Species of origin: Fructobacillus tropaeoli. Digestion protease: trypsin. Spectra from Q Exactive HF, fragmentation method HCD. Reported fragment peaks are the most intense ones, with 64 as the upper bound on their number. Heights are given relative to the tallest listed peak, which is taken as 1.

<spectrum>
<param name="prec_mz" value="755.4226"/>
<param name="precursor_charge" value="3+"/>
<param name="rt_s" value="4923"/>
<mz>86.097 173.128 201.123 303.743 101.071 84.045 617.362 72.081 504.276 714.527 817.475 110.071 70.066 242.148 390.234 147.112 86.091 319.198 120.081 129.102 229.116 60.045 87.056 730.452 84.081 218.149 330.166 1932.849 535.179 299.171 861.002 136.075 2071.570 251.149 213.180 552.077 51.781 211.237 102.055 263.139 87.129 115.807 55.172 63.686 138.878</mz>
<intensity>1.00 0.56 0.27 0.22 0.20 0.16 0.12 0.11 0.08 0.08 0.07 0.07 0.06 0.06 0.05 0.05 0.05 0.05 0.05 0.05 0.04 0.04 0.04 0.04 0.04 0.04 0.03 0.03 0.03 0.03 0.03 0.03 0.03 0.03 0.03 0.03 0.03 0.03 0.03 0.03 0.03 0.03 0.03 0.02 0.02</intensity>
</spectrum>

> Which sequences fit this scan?
SLEDVLHLADLQLSILNATAK (99%)

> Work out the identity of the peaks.
mz,ion
147.112,y1
218.149,y2
319.198,y3
390.234,y4
504.276,y5
617.362,y6
730.452,y7
817.475,y8
861.002,y16^2+
201.123,b2
330.166,b3
129.102,y1-H2O
60.045,a1
173.128,a2
229.116,int(DL)
242.148,int(LQ)
251.149,int(LH)
299.171,int(LNA)
72.081,imm. V
84.045,imm. E-H2O
84.081,imm. K-NH3
86.097,imm. L/I
87.056,imm. N
101.071,imm. Q
102.055,imm. E
110.071,imm. H

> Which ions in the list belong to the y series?
y1, y2, y3, y4, y5, y6, y7, y8 and y16.

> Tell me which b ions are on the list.
b2 and b3.